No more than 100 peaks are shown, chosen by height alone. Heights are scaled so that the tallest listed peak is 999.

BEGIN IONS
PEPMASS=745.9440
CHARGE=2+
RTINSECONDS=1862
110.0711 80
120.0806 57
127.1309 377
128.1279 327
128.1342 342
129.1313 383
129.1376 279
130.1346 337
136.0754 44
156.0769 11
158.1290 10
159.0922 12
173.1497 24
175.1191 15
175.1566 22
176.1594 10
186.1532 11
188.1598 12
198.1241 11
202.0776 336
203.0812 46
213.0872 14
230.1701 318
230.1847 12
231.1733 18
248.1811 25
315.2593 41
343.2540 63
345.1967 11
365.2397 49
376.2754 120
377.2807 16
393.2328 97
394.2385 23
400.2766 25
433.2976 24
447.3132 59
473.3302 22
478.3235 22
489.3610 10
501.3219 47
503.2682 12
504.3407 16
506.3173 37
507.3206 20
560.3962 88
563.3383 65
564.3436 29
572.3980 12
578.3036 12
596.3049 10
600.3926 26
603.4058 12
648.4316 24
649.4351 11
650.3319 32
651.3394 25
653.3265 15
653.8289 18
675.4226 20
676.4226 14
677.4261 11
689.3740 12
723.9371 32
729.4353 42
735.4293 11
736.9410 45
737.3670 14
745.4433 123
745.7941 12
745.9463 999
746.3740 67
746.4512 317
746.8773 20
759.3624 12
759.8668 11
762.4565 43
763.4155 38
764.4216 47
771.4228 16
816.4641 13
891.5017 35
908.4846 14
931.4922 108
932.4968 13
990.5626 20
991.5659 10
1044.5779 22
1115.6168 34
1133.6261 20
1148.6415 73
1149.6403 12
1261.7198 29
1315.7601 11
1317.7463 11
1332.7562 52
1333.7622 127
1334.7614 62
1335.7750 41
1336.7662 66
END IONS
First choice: (+229.16)-LGTVESDIAK(+229.16)
Match confidence: 99%
Mods: a TMT 6/10/11-plex tag on the N-terminus and a TMT 6/10/11-plex tag on K10 | Calculated mass: 1489.8758 Da | Precursor error: -1.5 ppm | Explained intensity: 69% | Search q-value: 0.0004 | Order not fixed by the main ion series: none
Annotation: 376.2754 is y1, 447.3132 is y2, 560.3962 is y3, 675.4226 is y4, 762.4565 is y5, 891.5017 is y6, 990.5626 is y7, 1148.6415 is y9, 343.2540 is b1, 400.2766 is b2, 501.3219 is b3, 600.3926 is b4, 729.4353 is b5, 816.4641 is b6, 931.4922 is b7, 1044.5779 is b8, 1115.6168 is b9, 315.2593 is a1, 473.3302 is a3, 572.3980 is a4, 736.9410 is parent-H2O++, 745.9463 is parent++, 230.1701 is cleaved tag, 127.1309 is reporter, 128.1279 is reporter, 128.1342 is reporter, 129.1313 is reporter, 129.1376 is reporter, 130.1346 is reporter, 231.1733 is cleaved tag iso1, 377.2807 is y1 iso1, 676.4226 is y4 iso1, 677.4261 is y4 iso2, 746.4512 is parent++ iso1, 932.4968 is b7 iso1, 991.5659 is y7 iso1, 1149.6403 is y9 iso1

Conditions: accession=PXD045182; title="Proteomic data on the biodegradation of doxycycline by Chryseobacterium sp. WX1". Origin (species): Chryseobacterium sp. P567. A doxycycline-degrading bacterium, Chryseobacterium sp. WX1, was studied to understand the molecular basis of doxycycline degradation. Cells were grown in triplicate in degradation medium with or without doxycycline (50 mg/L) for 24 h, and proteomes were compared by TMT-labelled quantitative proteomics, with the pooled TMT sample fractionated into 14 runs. Sample conditions: strain: WX1; material: cells; time: 24 h; medium: doxycycline degradation medium. Proteolysis was carried out with trypsin. Mass spectrometer: Orbitrap Exploris 480. Fragmentation method: HCD.